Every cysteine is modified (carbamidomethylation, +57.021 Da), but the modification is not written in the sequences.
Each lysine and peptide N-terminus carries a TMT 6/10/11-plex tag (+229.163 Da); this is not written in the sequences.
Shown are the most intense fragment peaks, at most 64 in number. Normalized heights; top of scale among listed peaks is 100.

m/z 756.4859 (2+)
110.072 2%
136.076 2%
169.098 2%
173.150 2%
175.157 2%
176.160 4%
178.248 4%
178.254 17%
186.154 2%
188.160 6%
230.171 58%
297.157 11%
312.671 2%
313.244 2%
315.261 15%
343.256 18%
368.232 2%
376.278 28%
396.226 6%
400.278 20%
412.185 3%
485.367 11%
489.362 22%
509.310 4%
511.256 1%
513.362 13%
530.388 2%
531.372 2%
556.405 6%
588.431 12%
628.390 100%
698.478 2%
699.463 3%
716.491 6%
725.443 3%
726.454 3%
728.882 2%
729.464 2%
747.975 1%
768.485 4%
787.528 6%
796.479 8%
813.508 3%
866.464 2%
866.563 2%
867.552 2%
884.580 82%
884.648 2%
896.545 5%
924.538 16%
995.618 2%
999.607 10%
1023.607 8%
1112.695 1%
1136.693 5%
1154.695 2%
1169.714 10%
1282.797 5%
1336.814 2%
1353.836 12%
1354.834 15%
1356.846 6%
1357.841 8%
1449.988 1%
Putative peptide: LGLDPAQVLK (confidence 99%)
Share of listed intensity explained: 80%
Taxon: Desulfitobacterium hafniense
Observed mass: 1510.957 Da
Residues whose order the peaks leave open: none
Fragment matches: 376.278 = y1 | 489.362 = y2 | 588.431 = y3 | 716.491 = y4 | 787.528 = y5 | 884.580 = y6 | 999.607 = y7 | 1112.695 = y8 | 1169.714 = y9 | 343.256 = b1 | 400.278 = b2 | 513.362 = b3 | 628.390 = b4 | 725.443 = b5 | 796.479 = b6 | 924.538 = b7 | 1023.607 = b8 | 1136.693 = b9 | 698.478 = y4-H2O | 699.463 = y4-NH3 | 867.552 = y6-NH3 | 315.261 = a1 | 485.367 = a3 | 768.485 = a6 | 896.545 = a7 | 995.618 = a8 | 747.975 = precursor-NH3^2+ | 169.098 = int. PA | 297.157 = int. PAQ | 396.226 = int. PAQV | 412.185 = int. DPAQ | 509.310 = int. PAQVL | 230.171 = intact tag

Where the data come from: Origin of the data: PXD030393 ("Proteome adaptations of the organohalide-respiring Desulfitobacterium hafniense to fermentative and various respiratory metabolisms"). Taxon: Desulfitobacterium hafniense DCB-2. Recorded for this sample: strain: DCB-2; material: cells; extract: OFF-Gel peptide fraction; fraction: 05. The protease used was trypsin. Spectra from Orbitrap Fusion Lumos, fragmentation method HCD.